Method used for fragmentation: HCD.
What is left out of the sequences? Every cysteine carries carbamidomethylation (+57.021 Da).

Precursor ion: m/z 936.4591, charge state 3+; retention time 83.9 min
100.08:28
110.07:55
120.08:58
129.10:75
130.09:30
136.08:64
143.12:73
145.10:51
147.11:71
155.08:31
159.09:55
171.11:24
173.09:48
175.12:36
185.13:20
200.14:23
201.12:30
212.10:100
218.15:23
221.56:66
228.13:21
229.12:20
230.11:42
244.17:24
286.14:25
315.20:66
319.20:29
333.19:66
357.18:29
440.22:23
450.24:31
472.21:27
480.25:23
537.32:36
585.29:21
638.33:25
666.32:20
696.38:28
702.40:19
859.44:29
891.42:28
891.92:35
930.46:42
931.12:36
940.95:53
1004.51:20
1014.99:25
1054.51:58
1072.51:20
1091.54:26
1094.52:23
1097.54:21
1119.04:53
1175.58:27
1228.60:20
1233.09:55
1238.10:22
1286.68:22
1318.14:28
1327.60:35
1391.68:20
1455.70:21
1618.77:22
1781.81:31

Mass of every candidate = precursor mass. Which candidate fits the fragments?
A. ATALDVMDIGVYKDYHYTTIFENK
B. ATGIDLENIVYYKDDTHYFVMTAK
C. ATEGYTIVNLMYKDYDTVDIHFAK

Candidate B. Counting the matched b and y ions gives 5 for A, 20 for B and 4 for C.

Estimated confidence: 99%
Fragment matches: {"b3-H2O": 212.10, "y1-H2O": 129.10, "int GI-CO": 143.12, "y1": 147.11, "immonium Y": 136.08, "immonium F": 120.08, "y17^2": 1054.51, "immonium H": 110.07, "y20^2": 1233.09, "y18^2": 1119.04, "y15^2": 940.95, "a2": 145.10, "b2": 173.09, "p-H2O^3": 930.46, "b3": 230.11, "y14^2 13C": 891.92, "y11": 1327.60, "y14": 1781.81, "b2-H2O": 155.08, "y4": 450.24, "y2-NH3": 201.12, "y1-NH3": 130.09, "y7": 859.44, "int LEN": 357.18, "y3": 319.20, "y6": 696.38, "y14^2": 891.42, "y22^2": 1318.14, "y19^2": 1175.58, "int DLEN": 472.21, "int GID": 286.14, "int GI": 171.11, "b5-H2O": 440.22, "y2-H2O": 200.14, "y2": 218.15, "y13": 1618.77, "int NI": 228.13, "y9": 1097.54, "y12": 1455.70, "int ID": 229.12}